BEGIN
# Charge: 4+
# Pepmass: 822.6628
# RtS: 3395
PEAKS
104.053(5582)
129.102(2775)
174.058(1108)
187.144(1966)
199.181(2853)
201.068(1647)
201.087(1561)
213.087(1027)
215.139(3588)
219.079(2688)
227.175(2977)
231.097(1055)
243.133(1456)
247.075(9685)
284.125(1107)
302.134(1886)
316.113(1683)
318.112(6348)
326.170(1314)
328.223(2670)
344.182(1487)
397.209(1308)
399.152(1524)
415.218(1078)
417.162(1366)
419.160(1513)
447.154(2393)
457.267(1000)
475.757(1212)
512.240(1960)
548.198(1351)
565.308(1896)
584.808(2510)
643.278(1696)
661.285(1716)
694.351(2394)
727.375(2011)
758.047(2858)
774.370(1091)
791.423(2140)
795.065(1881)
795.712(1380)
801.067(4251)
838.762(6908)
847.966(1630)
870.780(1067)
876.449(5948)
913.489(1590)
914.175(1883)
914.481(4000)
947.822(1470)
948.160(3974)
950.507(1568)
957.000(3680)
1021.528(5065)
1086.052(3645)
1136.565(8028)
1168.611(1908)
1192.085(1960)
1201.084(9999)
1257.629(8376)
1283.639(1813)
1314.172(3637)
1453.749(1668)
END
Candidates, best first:
1. MDAETLLLETEESMLKAVDFAKQEFSGVR, 99%
Formula: C143H231N35O49S2; Calculated mass: 3286.6101 Da; Mass error: +3.6 ppm; Matched intensity: 86%; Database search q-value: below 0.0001; Protein match: Ribosome-recycling factor (frr, B2UKL9); Observed mass: 3286.622 Da; Order not shown by the fragments: M1-D2, A17-V18, F20-A21, K22-Q23, F25-R29
Peak annotations: [(104.05, "imm M"), (187.14, "internal-TL-CO"), (199.18, "internal-LL-CO"), (201.09, "internal-AE"), (213.09, "internal-ET-H2O"), (215.14, "internal-TL"), (219.08, "a2"), (227.18, "internal-LL"), (231.10, "internal-ET"), (243.13, "internal-LE"), (247.08, "b2"), (284.13, "internal-AET-H2O"), (302.13, "internal-AET"), (316.11, "internal-DAE"), (318.11, "b3"), (326.17, "internal-ETL-H2O"), (328.22, "internal-TLL"), (344.18, "internal-ETL"), (415.22, "internal-AETL"), (417.16, "internal-DAET"), (419.16, "a4"), (447.15, "b4"), (457.27, "internal-ETLL"), (475.76, "y8^2"), (548.20, "b5"), (565.31, "y5"), (584.81, "y10^2"), (643.28, "b6-H2O"), (661.29, "b6"), (694.35, "y6"), (727.38, "y13^2"), (758.05, "y20^3"), (774.37, "b7"), (791.42, "y14^2"), (801.07, "y21^3"), (838.76, "y22^3"), (847.97, "y15^2"), (876.45, "y23^3"), (913.49, "y16^2"), (947.82, "y25^3"), (948.16, "y25^3 M+1"), (950.51, "y8"), (957.00, "y17^2"), (1086.05, "y19^2"), (1136.57, "y20^2"), (1168.61, "y10"), (1192.09, "y21-H2O^2"), (1201.08, "y21^2"), (1257.63, "y22^2"), (1283.64, "y11"), (1314.17, "y23^2"), (1453.75, "y13")]

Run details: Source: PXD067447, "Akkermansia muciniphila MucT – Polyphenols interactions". The sample originates from Akkermansia muciniphila ATCC BAA-835. Sample details: strain: MucT (ATCC BAA-835); material: cells; medium: basal medium; treatment: vehicle control; time: 21 h. enzyme=trypsin. Precursors were fragmented using HCD; instrument: Orbitrap Exploris 480.